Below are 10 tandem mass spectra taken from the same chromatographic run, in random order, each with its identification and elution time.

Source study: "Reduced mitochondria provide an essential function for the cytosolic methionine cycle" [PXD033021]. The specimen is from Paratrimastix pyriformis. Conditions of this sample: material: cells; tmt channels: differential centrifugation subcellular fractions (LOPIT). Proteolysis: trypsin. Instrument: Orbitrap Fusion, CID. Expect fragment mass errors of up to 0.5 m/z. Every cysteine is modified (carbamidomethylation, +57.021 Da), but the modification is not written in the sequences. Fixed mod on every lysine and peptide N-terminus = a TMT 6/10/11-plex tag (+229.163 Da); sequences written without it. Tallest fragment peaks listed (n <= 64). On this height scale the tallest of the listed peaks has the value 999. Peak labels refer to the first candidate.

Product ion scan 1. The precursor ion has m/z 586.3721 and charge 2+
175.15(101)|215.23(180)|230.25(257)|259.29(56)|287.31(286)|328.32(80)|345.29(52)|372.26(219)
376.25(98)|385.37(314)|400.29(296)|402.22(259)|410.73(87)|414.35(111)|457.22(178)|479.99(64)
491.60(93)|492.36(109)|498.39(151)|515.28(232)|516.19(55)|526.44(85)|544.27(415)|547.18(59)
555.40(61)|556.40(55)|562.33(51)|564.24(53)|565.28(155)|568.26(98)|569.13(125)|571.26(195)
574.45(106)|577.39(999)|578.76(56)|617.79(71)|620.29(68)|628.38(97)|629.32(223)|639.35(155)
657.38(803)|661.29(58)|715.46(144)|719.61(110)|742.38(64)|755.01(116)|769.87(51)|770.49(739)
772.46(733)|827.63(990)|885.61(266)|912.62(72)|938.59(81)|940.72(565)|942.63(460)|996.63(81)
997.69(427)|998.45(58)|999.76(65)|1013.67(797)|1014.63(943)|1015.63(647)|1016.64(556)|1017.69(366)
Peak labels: 175.15: y1 +R, 345.29: y3 +LG, 402.22: y4 +G, 515.28: y5 +L, 628.38: y6 +I, 715.46: y7 +S, 772.46: y8 +G, 885.61: y9 +L, 287.31: b1 +G, 400.29: b2 +L, 457.22: b3 +G, 544.27: b4 +S, 657.38: b5 +I, 770.49: b6 +L, 827.63: b7 +G, 940.72: b8 +L, 997.69: b9 +G, 328.32: y3-NH3, 498.39: y5-NH3, 526.44: b4-H2O, 639.35: b5-H2O, 259.29: a1, 372.26: a2, 912.62: a8, 577.39: prec-H2O^2
Putative IDs:
#1 GLGSILGLGR (prob. 99%)
RT: 117.8 min

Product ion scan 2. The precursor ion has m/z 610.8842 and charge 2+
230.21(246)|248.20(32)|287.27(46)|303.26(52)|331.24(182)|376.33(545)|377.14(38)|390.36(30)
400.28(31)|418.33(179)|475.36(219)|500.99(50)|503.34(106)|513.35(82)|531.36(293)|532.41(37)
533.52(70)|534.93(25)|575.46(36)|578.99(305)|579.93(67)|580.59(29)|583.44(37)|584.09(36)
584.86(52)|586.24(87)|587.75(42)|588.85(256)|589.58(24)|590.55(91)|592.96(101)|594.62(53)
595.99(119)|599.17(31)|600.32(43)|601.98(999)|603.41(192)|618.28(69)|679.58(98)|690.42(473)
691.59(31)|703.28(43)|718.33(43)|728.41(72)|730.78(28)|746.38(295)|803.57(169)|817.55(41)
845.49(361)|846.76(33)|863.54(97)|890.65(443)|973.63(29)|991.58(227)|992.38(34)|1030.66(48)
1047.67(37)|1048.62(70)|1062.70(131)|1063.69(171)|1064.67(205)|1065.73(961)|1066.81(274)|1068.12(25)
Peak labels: 376.33: y1 +K, 475.36: y2 +V, 603.41: y3 +Q, 690.42: y4 +S, 803.57: y5 +L, 890.65: y6 +S, 331.24: b1 +T, 418.33: b2 +S, 531.36: b3 +L, 618.28: b4 +S, 746.38: b5 +Q, 845.49: b6 +V, 400.28: b2-H2O, 513.35: b3-H2O, 600.32: b4-H2O, 728.41: b5-H2O, 303.26: a1, 390.36: a2, 503.34: a3, 817.55: a6, 601.98: prec-H2O^2, 377.14: y1 iso1, 532.41: b3 iso1, 691.59: y4 iso1
Putative IDs:
#1 TSLSQVK (prob. 99%)
RT: 63.9 min

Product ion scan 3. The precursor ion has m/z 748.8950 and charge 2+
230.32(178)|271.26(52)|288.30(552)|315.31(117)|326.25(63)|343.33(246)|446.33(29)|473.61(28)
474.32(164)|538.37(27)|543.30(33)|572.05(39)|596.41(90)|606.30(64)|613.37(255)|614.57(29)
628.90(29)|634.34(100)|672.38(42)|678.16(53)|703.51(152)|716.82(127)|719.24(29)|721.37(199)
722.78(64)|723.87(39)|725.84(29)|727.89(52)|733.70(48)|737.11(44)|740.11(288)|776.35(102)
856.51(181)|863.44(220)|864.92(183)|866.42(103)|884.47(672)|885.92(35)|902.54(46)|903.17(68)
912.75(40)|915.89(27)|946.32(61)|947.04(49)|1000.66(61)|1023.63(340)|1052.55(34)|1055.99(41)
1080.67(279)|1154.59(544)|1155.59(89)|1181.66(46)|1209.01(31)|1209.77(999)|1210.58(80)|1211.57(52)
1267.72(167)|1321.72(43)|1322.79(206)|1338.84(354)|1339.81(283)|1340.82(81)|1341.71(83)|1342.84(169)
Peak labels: 288.30: y2 +LR, 613.37: y5 +PVE, 776.35: y6 +Y, 863.44: y7 +S, 1023.63: y8 +C, 1154.59: y9 +M, 343.33: b1 +L, 474.32: b2 +M, 634.34: b3 +C, 721.37: b4 +S, 884.47: b5 +Y, 1080.67: b7 +PV, 1209.77: b8 +E, 1322.79: b9 +L, 271.26: y2-NH3, 596.41: y5-NH3, 703.51: b4-H2O, 866.42: b5-H2O, 315.31: a1, 446.33: a2, 606.30: a3, 856.51: a5, 1052.55: a7, 1181.66: a8, 740.11: prec-H2O^2, 614.57: y5 iso1, 1155.59: y9 iso1, 1210.58: b8 iso1
Putative IDs:
#1 LMCSYPVELR (prob. 99%)
RT: 105.9 min

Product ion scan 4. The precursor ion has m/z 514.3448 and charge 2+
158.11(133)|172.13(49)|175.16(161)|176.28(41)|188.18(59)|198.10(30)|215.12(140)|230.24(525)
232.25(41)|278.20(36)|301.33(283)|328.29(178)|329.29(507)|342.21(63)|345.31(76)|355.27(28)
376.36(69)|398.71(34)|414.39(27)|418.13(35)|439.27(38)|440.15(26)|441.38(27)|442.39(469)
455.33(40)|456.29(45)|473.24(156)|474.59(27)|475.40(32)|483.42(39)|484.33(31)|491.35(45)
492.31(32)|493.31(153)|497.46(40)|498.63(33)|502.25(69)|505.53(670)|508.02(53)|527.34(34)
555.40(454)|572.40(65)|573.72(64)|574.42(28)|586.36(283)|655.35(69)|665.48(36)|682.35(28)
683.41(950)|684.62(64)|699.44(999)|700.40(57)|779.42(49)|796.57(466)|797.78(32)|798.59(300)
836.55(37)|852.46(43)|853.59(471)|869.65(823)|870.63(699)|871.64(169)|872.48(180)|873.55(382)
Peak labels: 175.16: y1 +R, 232.25: y2 +G, 345.31: y3 +L, 473.24: y4 +Q, 586.36: y5 +L, 699.44: y6 +L, 329.29: b1 +V, 442.39: b2 +L, 555.40: b3 +L, 683.41: b4 +Q, 796.57: b5 +L, 853.59: b6 +G, 158.11: y1-NH3, 215.12: y2-NH3, 328.29: y3-NH3, 455.33: y4-H2O, 456.29: y4-NH3, 665.48: b4-H2O, 836.55: b6-NH3, 301.33: a1, 414.39: a2, 527.34: a3, 505.53: prec-H2O^2, 700.40: y6 iso1
Putative IDs:
#1 VLLQLGR (prob. 99%)
RT: 98.6 min

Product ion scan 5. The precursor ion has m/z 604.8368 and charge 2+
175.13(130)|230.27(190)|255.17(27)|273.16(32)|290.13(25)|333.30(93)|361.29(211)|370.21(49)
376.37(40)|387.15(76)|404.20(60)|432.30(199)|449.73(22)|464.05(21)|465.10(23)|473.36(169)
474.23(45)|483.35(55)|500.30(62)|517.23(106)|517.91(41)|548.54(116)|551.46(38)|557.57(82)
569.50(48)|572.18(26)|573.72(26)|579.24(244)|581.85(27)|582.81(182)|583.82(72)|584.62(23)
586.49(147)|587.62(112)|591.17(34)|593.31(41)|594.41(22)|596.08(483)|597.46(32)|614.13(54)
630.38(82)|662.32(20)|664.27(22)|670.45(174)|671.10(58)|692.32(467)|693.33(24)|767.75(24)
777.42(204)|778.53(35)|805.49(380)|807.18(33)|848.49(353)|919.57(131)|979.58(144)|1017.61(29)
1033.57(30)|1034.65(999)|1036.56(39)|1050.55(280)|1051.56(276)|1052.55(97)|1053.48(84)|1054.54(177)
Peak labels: 175.13: y1 +R, 290.13: y2 +D, 517.23: y4 +LN, 630.38: y5 +L, 777.42: y6 +F, 848.49: y7 +A, 361.29: b1 +M, 432.30: b2 +A, 579.24: b3 +F, 692.32: b4 +L, 805.49: b5 +L, 919.57: b6 +N, 1034.65: b7 +D, 273.16: y2-NH3, 387.15: y3-NH3, 500.30: y4-NH3, 1017.61: b7-NH3, 333.30: a1, 551.46: a3, 596.08: prec-H2O^2, 693.33: b4 iso1, 778.53: y6 iso1
Putative IDs:
#1 MAFLLNDR (prob. 99%)
RT: 108.1 min

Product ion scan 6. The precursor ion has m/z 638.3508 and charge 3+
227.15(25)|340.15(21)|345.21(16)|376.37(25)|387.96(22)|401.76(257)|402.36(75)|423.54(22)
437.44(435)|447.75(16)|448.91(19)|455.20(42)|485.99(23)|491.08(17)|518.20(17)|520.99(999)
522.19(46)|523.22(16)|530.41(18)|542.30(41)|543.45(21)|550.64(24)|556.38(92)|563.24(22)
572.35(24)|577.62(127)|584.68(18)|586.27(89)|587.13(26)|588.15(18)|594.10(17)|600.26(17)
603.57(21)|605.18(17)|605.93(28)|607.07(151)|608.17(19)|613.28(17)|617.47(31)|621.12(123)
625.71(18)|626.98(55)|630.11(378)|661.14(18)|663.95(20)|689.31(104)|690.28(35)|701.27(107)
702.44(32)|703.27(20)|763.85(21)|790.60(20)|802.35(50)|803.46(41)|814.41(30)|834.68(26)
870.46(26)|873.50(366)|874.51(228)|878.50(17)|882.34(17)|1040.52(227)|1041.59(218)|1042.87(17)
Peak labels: 586.27: y6, 701.27: y7 +D, 814.41: y8 +L, 1040.52: y10 +PE, 520.99: y10^2, 556.38: y11^2 +A, 542.30: b4, 689.31: b5 +F, 802.35: b6 +L, 401.76: b6^2, 873.50: b7 +A, 437.44: b7^2, 607.07: b10^2 +PEL, 587.13: y6 iso1, 690.28: b5 iso1, 702.44: y7 iso1, 874.51: b7 iso1
Putative IDs:
#1 GTPGFLAPELDPTAAAR (prob. 99%)
RT: 120.0 min

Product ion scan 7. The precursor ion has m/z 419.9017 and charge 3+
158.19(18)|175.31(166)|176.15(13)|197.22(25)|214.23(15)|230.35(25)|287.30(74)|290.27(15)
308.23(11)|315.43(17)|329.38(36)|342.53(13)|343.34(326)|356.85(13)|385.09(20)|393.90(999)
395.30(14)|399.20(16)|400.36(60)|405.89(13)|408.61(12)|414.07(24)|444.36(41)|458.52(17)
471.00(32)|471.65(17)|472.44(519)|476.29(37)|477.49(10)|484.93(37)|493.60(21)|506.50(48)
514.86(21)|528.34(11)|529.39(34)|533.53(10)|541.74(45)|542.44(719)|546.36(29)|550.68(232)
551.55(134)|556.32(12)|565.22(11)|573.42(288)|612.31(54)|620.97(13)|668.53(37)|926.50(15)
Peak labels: 175.31: y1 +R, 476.29: y3 +WD, 573.42: y4 +P, 287.30: y4^2, 393.90: y6^2 +GR, 472.44: b2 +LE, 529.39: b3 +G, 484.93: b6^2 +RPW, 542.44: b7^2 +D, 668.53: b4-NH3, 444.36: a2, 343.34: b1 or b4^2, 414.07: prec-H2O^3
Putative IDs:
#1 LEGRPWDR (prob. 99%)
RT: 60.3 min

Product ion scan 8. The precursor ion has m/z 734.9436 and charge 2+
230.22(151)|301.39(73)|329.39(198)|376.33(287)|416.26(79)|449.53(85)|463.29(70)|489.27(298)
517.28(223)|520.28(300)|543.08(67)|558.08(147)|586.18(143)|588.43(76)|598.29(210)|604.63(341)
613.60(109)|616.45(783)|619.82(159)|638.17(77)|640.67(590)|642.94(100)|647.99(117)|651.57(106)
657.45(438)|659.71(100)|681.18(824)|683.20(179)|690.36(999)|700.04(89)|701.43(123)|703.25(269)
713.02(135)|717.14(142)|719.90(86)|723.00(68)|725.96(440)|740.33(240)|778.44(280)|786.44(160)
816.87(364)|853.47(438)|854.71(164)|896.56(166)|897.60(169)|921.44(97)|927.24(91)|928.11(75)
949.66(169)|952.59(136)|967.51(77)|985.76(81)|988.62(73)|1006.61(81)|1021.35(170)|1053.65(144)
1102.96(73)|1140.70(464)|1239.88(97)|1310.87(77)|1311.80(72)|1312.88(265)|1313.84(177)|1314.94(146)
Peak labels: 376.33: y1 +K, 463.29: y2 +S, 520.28: y3 +G, 683.20: y4 +Y, 740.33: y5 +G, 853.47: y6 +I, 952.59: y7 +V, 1053.65: y8 +T, 1140.70: y9 +S, 329.39: b1 +V, 416.26: b2 +S, 517.28: b3 +T, 616.45: b4 +V, 786.44: b6 +IG, 949.66: b7 +Y, 1006.61: b8 +G, 598.29: b4-H2O, 988.62: b8-H2O, 301.39: a1, 489.27: a3, 588.43: a4, 725.96: prec-H2O^2
Putative IDs:
#1 VSTVIGYGSK (prob. 99%)
RT: 90.1 min

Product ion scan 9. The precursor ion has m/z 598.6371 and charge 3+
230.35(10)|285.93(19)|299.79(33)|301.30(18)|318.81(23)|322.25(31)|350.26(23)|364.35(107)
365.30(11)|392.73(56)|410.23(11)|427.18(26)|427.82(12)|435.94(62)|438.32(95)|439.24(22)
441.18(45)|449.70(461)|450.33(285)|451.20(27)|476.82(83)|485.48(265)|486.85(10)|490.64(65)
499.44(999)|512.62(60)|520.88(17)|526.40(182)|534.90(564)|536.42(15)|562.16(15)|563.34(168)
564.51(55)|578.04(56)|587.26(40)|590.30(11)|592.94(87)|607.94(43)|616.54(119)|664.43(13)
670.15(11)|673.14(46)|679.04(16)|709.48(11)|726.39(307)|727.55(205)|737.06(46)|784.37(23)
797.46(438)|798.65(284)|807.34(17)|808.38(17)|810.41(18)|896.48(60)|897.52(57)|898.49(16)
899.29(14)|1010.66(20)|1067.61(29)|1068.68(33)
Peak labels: 322.25: y2 +FR, 450.33: y3 +Q, 563.34: y4 +I, 726.39: y5 +Y, 797.46: y6 +A, 896.48: y7 +V, 1010.66: y8 +N, 1067.61: y9 +G, 438.32: b2 +AH, 299.79: b3^2 +C, 364.35: b4^2 +E, 784.37: b5 +G, 392.73: b5^2, 449.70: b6^2 +N, 499.44: b7^2 +V, 1068.68: b8 +A, 616.54: b9^2 +Y, 673.14: b10^2 +I, 737.06: b11^2 +Q, 592.94: prec-H2O^3, 439.24: b2 iso1, 451.20: y3 iso1, 564.51: y4 iso1, 798.65: y6 iso1
Putative IDs:
#1 AHCEGNVAYIQFR (prob. 99%)
RT: 70.4 min

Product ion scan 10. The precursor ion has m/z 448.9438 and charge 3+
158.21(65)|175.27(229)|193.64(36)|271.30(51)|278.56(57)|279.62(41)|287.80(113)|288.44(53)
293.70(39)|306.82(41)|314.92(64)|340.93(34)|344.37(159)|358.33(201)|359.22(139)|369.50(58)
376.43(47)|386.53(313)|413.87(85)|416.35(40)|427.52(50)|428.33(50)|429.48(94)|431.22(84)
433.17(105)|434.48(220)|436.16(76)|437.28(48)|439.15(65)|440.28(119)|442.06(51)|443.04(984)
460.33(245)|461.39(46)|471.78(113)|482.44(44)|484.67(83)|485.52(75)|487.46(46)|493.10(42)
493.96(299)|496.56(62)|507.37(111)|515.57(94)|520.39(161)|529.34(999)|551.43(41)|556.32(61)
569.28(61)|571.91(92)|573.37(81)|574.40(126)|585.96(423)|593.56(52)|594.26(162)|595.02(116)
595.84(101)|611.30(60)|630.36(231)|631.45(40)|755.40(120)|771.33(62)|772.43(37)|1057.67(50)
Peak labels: 175.27: y1 +R, 460.33: y4 +TAI, 573.37: y5 +L, 630.36: y6 +G, 193.64: b1^2 +R, 293.70: b3^2 +LS, 493.96: b7^2, 1057.67: b8 +A, 529.34: b8^2, 585.96: b9^2 +I, 569.28: b3-NH3, 434.48: b6-H2O^2, 520.39: b8-H2O^2, 358.33: b4^2 or a1, 386.53: b5^2 or b1, 443.04: prec-H2O^3, 461.39: y4 iso1, 631.45: y6 iso1
Putative IDs:
#1 RLSEGLTAIR (prob. 99%)
RT: 65.4 min